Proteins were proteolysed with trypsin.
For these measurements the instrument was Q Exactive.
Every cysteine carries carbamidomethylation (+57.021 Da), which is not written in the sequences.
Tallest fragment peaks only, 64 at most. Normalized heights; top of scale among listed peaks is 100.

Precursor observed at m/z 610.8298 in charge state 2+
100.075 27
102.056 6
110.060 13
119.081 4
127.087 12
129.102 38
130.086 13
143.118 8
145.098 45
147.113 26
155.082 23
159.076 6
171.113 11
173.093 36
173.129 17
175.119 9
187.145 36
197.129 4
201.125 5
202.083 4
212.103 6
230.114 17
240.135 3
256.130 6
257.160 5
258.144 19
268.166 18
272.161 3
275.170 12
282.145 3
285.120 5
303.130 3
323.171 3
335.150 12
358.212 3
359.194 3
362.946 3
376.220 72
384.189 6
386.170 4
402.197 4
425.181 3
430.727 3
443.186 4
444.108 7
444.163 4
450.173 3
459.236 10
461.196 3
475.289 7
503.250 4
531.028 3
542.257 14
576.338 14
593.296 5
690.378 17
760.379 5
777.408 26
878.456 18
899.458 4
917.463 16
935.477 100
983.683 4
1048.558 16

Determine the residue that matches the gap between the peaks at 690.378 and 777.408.
The peaks are 87.030 apart, matching serine (S) with residue mass 87.032.

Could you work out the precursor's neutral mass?
1219.645 Da, from (m/z − 1.00728) × 2.

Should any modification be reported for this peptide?
The answer is no.

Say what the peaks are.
[(935.477, "y9"), (376.220, "y3"), (145.098, "a2"), (129.102, "y1-H2O"), (173.093, "b2"), (147.113, "y1"), (777.408, "y7"), (155.082, "b2-H2O"), (258.144, "y2-NH3"), (268.166, "b3-H2O"), (878.456, "y8"), (173.129, "internal-TV-CO"), (690.378, "y6"), (230.114, "internal-TQ"), (1048.558, "y10"), (917.463, "y9-H2O"), (576.338, "y5"), (130.086, "y1-NH3"), (275.170, "y2"), (171.113, "internal-LG"), (459.236, "y9-H2O++"), (143.118, "internal-LG-CO"), (475.289, "y4"), (159.076, "internal-GT"), (212.103, "internal-TQ-H2O"), (285.120, "internal-TSN-H2O"), (760.379, "y7-NH3"), (257.160, "y2-H2O"), (201.125, "internal-TV"), (402.197, "internal-SNTV"), (202.083, "internal-SN"), (272.161, "internal-TLG"), (430.727, "y8-H2O++"), (358.212, "y3-H2O"), (303.130, "internal-TSN"), (359.194, "y3-NH3")]

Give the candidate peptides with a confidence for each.
ATLGTSNTVTQK (secure)

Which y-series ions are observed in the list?
y1, y2, y3, y4, y5, y6, y7, y8, y9 and y10.